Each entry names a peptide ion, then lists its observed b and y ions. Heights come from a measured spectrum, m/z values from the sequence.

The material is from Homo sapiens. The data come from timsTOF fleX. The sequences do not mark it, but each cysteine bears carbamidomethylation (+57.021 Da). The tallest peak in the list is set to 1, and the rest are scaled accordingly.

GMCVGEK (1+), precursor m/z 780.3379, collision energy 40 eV
• 276.155 0.76 y2
• 333.177 0.72 y3
• 349.100 0.99 b3
• 432.245 1.00 y4
• 448.168 0.37 b4
• 592.276 0.81 y5
• 634.232 0.44 b6
• 723.316 0.65 y6

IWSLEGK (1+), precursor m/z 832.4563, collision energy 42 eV
• 300.171 0.53 b2
• 333.177 0.51 y3
• 446.261 0.64 y4
• 500.287 0.63 b4
• 533.293 0.18 y5
• 719.372 1.00 y6

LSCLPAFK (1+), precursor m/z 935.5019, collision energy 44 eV
• 462.271 1.00 y4
• 474.238 0.47 b4
• 575.355 0.74 y5
• 642.328 0.28 b6
• 735.386 0.40 y6
• 789.396 0.15 b7